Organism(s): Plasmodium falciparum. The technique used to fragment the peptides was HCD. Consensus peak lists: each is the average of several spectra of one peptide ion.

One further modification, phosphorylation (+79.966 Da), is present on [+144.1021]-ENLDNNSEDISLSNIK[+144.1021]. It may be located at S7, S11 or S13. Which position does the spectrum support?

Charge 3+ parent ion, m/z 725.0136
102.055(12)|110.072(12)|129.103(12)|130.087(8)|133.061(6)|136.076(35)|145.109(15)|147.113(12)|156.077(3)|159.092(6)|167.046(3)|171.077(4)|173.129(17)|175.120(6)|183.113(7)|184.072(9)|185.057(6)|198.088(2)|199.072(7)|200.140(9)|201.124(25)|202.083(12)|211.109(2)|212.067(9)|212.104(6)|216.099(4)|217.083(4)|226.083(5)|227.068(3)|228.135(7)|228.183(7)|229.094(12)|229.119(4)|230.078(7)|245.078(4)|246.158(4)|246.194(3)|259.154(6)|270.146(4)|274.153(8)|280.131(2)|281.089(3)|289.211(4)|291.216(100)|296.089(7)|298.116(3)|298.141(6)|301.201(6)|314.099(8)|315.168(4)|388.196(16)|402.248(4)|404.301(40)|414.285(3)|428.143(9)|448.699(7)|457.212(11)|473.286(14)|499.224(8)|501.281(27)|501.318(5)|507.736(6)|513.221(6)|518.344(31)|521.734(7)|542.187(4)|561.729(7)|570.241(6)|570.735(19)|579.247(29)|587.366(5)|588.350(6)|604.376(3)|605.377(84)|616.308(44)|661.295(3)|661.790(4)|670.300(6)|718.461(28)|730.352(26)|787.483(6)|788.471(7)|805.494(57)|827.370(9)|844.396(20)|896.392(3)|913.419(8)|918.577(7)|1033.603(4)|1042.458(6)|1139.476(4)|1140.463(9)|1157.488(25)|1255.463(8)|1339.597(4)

Answer: S7 ([+144.1021]-ENLDNNS[+79.9663]EDISLSNIK[+144.1021]). y6 at 805.494, y7 at 918.577 and b9 at 1255.463 can be matched with the modification on S7, but not with it on S11. y4 at 605.377, y5 at 718.461 and y6 at 805.494 will fit S7 but will not fit S13.

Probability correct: 99%
Fragment ions:
ion	m/z
y1	291.216
y2	404.301
y3	518.344
y4	605.377
y5	718.461
y6	805.494
y7	918.577
y8	1033.603
b1	274.153
b2	388.196
b3	501.281
b4	616.308
b5	730.352
b6	844.396
b9	1255.463
y3-NH3	501.318
y4-H2O	587.366
y4-NH3	588.350
y6-H2O	787.483
y6-NH3	788.471
b6-NH3	827.370
b7-H3PO4	913.419
b8-H3PO4	1042.458
b9-H3PO4	1157.488
a1	246.158
a3	473.286
internal-IS-CO	173.129
internal-IS-H2O	183.113
internal-SN-H2O	184.072
internal-NL-CO	200.140
internal-IS	201.124
internal-SN	202.083
internal-ED-CO	217.083
internal-ED-H2O	227.068
internal-NL	228.135
internal-NN	229.094
internal-LD	229.119
internal-DN	230.078
internal-ED	245.078
internal-LSN	315.168
internal-NLDN	457.212
imm(E)	102.055
tag ion	145.109